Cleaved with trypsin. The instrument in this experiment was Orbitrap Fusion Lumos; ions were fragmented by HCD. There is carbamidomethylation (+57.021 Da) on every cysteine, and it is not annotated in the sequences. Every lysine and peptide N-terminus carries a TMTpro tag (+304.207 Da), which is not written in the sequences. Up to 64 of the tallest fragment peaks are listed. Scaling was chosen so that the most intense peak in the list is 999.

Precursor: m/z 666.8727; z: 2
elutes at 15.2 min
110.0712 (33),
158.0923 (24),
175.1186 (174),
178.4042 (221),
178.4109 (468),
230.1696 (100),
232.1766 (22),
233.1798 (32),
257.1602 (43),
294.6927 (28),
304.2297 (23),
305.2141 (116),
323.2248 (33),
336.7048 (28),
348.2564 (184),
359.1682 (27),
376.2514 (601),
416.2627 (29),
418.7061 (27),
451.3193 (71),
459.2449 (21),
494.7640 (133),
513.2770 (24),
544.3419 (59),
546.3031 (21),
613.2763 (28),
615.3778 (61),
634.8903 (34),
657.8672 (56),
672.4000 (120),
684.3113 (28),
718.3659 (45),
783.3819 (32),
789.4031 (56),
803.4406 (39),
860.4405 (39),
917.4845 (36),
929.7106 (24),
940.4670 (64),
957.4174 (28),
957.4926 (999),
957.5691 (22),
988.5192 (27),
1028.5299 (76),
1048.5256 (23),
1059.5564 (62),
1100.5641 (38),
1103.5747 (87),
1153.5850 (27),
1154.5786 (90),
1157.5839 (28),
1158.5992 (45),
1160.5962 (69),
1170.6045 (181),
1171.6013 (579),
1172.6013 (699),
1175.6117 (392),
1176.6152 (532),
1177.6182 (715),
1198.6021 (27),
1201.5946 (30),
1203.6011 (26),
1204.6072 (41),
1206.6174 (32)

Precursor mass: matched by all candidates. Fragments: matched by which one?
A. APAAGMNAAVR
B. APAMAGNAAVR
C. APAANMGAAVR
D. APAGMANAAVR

Option A. Matches (b and y ions) = 14 for A, 11 for B, 12 for C and 11 for D.

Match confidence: 0.99
Ions assigned: 158.09 is y1-NH3, 175.12 is y1, 257.16 is y2-NH3, 305.21 is cleaved tag, 348.26 is a1, 376.25 is b1, 416.26 is y4, 513.28 is y5-NH3, 544.34 is b3, 615.38 is b4, 657.87 is parent-H2O++, 672.40 is b5, 718.37 is y7, 789.40 is y8, 803.44 is b6, 860.44 is y9, 917.48 is b7, 940.47 is y10-NH3, 957.49 is y10, 988.52 is b8, 1059.56 is b9